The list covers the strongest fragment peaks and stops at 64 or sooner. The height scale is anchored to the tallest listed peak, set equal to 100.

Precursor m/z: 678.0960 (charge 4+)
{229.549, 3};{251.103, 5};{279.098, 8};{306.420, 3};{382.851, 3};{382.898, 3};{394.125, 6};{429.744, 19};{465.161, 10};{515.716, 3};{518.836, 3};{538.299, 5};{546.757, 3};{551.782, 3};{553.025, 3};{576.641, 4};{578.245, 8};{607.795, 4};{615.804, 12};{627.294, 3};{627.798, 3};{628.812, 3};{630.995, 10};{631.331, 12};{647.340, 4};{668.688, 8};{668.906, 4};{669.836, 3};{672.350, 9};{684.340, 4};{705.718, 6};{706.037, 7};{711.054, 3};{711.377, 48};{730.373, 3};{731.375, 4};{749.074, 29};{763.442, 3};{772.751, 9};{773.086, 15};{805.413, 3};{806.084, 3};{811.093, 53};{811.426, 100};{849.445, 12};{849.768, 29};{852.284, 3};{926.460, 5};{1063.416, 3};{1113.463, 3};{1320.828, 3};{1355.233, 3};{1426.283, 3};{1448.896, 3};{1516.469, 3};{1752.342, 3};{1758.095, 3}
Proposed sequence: YDDAIQLYDRILQEDPTNTAARK
Confidence in the match: very strong, 99%
Modified residues: none; Chemical formula: C117H185N33O41; Precursor mass error: +5.3 ppm; Intensity explained: 72%; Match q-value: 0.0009; Neutral mass: 2708.355 Da; Order not fixed by the main ion series: Y1-D2, E14-D15, P16-K23
Interpreted peaks: 251.103 [a2], 279.098 [b2], 394.125 [b3], 429.744 [y8^2], 465.161 [b4], 538.299 [y14^3], 551.782 [y10^2], 576.641 [y15^3], 578.245 [b5], 615.804 [y11^2], 627.294 [b10^2], 627.798 [b10^2+i], 630.995 [y16^3], 631.331 [y16^3+i], 668.688 [y17^3], 672.350 [y12^2], 711.377 [y18^3], 731.375 [b12-18^2], 749.074 [y19^3], 772.751 [y20^3], 773.086 [y20^3+i], 811.093 [y21^3], 811.426 [y21^3+i]

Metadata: Organism(s): Mus musculus. The sample: run type: fraction series; strain: C57BL/6; material: cerebellum; extract: synaptosome fraction; treatment: DSSO cross-linking; fraction: SCX fraction 17. The protease used was trypsin. Acquisition: CID on LTQ Orbitrap Elite.